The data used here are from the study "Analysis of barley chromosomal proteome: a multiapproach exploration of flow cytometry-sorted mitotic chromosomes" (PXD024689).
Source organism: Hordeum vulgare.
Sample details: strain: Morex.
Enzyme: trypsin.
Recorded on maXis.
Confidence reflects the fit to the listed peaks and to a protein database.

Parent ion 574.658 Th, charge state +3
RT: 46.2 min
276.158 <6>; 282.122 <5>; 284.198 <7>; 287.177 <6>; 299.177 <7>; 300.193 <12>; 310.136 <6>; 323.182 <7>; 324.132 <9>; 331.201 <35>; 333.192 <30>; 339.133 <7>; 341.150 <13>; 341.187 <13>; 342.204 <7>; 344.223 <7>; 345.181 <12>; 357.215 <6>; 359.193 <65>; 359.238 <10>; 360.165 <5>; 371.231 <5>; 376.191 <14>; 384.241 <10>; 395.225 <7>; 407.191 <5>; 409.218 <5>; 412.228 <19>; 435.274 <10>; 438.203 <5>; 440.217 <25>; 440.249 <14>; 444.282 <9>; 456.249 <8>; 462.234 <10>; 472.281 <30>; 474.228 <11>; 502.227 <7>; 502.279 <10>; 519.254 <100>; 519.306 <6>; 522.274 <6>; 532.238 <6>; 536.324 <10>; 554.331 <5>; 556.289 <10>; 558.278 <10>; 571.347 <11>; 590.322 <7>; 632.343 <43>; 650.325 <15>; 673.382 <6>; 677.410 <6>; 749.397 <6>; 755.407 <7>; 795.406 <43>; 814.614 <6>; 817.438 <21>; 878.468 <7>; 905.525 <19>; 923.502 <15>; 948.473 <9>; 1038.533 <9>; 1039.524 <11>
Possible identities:
* IVSSAIIDKYIGESAR (99%)
Modifications: none; Theoretical neutral mass: 1720.9359 Da; Intensity explained: 45%; Backbone bonds with an ion: 10 of 15; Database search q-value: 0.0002; Stretches of unproven order: I1-V2, S4-I6, S14-R16
Explained peaks:
m/z 519.25: y5
m/z 359.19: internal SSAI
m/z 795.41: y7
m/z 632.34: y6
m/z 333.19: y3
m/z 923.50: y8
m/z 440.25: b5-H2O
m/z 300.19: b3
m/z 345.18: internal VSSA
m/z 571.35: b6
m/z 462.23: y4
m/z 1038.53: y9
m/z 342.20: internal IID
m/z 755.41: y14²⁺
m/z 502.23: y5-NH3
m/z 357.22: internal IDK